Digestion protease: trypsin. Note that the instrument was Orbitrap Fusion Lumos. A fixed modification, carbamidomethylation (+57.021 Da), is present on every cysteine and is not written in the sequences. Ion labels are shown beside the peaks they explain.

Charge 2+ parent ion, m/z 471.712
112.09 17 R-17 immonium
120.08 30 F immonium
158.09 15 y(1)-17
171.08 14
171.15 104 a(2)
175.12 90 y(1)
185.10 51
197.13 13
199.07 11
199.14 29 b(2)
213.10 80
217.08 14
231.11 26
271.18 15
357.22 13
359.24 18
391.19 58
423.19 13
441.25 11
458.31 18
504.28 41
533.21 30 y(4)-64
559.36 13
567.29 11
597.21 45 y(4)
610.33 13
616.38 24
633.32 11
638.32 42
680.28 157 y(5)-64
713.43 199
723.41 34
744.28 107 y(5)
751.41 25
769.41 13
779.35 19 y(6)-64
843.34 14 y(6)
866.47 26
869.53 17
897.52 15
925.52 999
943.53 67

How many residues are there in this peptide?
A total of 7 residues.

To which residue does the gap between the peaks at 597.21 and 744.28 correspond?
That is a gap of 147.07, so it matches phenylalanine (F) (residue mass 147.07).

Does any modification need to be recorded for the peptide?
Yes, the peptide bears oxidation on M5.

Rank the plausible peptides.
VVFCM[Oxidation]DR
Estimated confidence: 99%

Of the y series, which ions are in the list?
y1, y4, y5 and y6.